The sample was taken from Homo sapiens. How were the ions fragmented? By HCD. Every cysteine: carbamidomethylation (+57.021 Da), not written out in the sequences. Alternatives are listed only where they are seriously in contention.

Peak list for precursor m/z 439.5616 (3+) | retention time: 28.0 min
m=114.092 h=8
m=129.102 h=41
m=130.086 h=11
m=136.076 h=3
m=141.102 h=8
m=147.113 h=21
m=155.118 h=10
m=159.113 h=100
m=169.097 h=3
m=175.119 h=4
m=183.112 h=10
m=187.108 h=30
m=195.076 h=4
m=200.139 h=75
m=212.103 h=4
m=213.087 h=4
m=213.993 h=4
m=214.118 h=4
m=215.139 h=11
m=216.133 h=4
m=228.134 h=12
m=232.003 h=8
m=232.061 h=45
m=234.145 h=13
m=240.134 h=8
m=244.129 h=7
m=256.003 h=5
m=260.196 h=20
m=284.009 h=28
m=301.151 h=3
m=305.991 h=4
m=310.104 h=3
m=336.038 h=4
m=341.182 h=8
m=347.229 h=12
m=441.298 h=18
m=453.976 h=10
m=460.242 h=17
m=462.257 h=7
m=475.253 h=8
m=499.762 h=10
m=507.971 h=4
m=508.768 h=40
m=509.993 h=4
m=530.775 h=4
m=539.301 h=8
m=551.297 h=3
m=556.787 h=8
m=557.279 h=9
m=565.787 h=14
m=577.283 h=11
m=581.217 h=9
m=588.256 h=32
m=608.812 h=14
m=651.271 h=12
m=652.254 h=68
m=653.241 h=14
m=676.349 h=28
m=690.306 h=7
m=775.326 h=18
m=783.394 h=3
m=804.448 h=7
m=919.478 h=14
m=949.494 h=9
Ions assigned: 147.11 is y1 +K, 234.15 is y2 +S, 347.23 is y3 +L, 462.26 is y4 +D, 577.28 is y5 +D, 676.35 is y6 +V, 804.45 is y7 +K, 919.48 is y8 +N(deam), 460.24 is y8^2+, 508.77 is y9^2+ +P, 565.79 is y10^2+ +N, 187.11 is b2 +SV, 301.15 is b3 +N, 129.10 is y1-H2O, 130.09 is y1-NH3, 216.13 is y2-H2O, 499.76 is y9-H2O^2+, 556.79 is y10-H2O^2+, 557.28 is y10-NH3^2+, 169.10 is b2-H2O, 159.11 is a2, 341.18 is internal PN(deam)K
Candidates, best first:
1. SVNPN(deam)KVDDLSK, very high
Modifications: deamidation on N5; Formula: C55H93N15O22; Observed mass: 1315.663 Da; Residues whose order the peaks leave open: S1-V2